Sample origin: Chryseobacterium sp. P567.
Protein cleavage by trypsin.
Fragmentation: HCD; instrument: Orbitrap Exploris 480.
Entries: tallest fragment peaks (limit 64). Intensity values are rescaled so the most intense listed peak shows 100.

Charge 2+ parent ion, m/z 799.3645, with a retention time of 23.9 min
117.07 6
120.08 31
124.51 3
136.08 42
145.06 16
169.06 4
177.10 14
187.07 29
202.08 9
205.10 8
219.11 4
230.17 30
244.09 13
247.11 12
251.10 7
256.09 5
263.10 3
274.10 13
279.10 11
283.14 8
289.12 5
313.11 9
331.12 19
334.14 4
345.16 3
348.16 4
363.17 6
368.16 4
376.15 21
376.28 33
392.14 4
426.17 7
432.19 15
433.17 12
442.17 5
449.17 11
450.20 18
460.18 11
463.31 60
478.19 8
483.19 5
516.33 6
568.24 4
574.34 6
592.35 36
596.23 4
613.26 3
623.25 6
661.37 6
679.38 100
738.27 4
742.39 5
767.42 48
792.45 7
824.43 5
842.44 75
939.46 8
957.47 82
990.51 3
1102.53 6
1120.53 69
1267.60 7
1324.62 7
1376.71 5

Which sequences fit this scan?
SGEGFYDYSESK[TMT6plex]
Chance of being right: 0.99

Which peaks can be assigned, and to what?
* 376.28 = y1 +K[TMT6plex]
* 463.31 = y2 +S
* 592.35 = y3 +E
* 679.38 = y4 +S
* 842.44 = y5 +Y
* 957.47 = y6 +D
* 1120.53 = y7 +Y
* 1267.60 = y8 +F
* 1324.62 = y9 +G
* 145.06 = b2 +SG
* 274.10 = b3 +E
* 331.12 = b4 +G
* 478.19 = b5 +F
* 574.34 = y3-H2O
* 661.37 = y4-H2O
* 824.43 = y5-H2O
* 939.46 = y6-H2O
* 1102.53 = y7-H2O
* 256.09 = b3-H2O
* 313.11 = b4-H2O
* 460.18 = b5-H2O
* 623.25 = b6-H2O
* 738.27 = b7-H2O
* 117.07 = a2
* 450.20 = a5
* 169.06 = internal GE-H2O
* 177.10 = internal GF-CO
* 187.07 = internal GE
* 205.10 = internal GF
* 244.09 = internal GEG
* 251.10 = internal YS
* 279.10 = internal YD
* 334.14 = internal EGF
* 368.16 = internal GFY
* 426.17 = internal FYD
* 483.19 = internal GFYD
* 120.08 = F immonium
* 136.08 = Y immonium
* 230.17 = whole tag

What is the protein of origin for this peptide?
3-hydroxybutyryl-CoA dehydrogenase (EU348_10325, A0A411DMF8, Chryseobacterium indologenes), residues 275 to 286 (not unique: other genes encoding it, 4).

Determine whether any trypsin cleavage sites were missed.
None were missed.